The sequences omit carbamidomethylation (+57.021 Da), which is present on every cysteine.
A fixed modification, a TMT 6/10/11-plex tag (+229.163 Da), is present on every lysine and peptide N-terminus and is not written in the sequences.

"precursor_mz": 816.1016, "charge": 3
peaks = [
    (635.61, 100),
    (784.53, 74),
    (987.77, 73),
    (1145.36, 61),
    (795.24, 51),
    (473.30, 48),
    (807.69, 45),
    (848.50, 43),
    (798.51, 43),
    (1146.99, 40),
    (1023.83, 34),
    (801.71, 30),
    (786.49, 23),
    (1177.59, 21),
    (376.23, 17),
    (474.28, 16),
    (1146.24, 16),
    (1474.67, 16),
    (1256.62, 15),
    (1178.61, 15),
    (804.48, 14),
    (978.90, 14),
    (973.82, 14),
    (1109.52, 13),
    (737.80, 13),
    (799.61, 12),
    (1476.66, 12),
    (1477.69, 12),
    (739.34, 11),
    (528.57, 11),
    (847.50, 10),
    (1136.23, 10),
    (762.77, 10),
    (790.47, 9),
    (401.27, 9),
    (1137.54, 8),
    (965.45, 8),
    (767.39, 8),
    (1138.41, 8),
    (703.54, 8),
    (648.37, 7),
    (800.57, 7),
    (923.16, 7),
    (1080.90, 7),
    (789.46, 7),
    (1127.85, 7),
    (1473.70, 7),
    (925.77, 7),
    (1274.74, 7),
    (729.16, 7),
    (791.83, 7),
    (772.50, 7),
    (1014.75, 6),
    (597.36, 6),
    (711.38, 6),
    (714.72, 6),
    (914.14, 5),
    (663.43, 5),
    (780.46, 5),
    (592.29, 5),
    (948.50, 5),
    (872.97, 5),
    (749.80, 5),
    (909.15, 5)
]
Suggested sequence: GNPVNSTRVDTGATGSTEPK (confidence 0.99)
Modified residues: only the fixed ones
Monoisotopic mass: 2445.2865 Da
Precursor error: -1.5 ppm
Bonds covered: 14 of 19
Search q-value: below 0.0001
Source protein: G protein-regulated inducer of neurite outgrowth 1 (Gprin1, Q3UNH4)
Location: 543-562
Taxon: Mus musculus
Observed mass: 2445.283 Da
Interpreted peaks: 376.23 -> y1, 401.27 -> b2, 473.30 -> y2, 474.28 -> y2 isotope, 528.57 -> b8^2, 597.36 -> b4, 635.61 -> b10^2, 703.54 -> y4, 711.38 -> b5, 749.80 -> b13^2, 772.50 -> y5-18, 780.46 -> b6-18, 790.47 -> y5, 798.51 -> b6, 799.61 -> b6 isotope, 847.50 -> y6, 914.14 -> b17-18^2, 923.16 -> b17^2, 925.77 -> y16^2, 948.50 -> y7, 978.90 -> b18-17^2 or b18-18^2, 987.77 -> b18^2, 1014.75 -> y18-18^2, 1023.83 -> y18^2, 1080.90 -> y19^2, 1137.54 -> b9-17, 1177.59 -> y10, 1178.61 -> y10 isotope

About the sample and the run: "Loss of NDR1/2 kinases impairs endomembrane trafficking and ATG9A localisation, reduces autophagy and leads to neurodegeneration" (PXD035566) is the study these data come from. The specimen is from Mus musculus. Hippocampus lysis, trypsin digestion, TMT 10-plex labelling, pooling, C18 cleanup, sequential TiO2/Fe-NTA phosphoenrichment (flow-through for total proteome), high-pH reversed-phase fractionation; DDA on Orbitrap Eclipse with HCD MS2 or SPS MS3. Sample conditions: strain: C57BL/6J background; material: hippocampus; time: postnatal day 20; extract: total proteome (phospho-enrichment flow-through), high-pH reversed-phase fraction; tmt mix: 5 control and 5 Ndr1/2 double knockout hippocampi; fraction: high-pH fraction 4. Digestion was done with trypsin. Acquired on Orbitrap Eclipse with CID. Fragment m/z values are accurate only to about 0.5.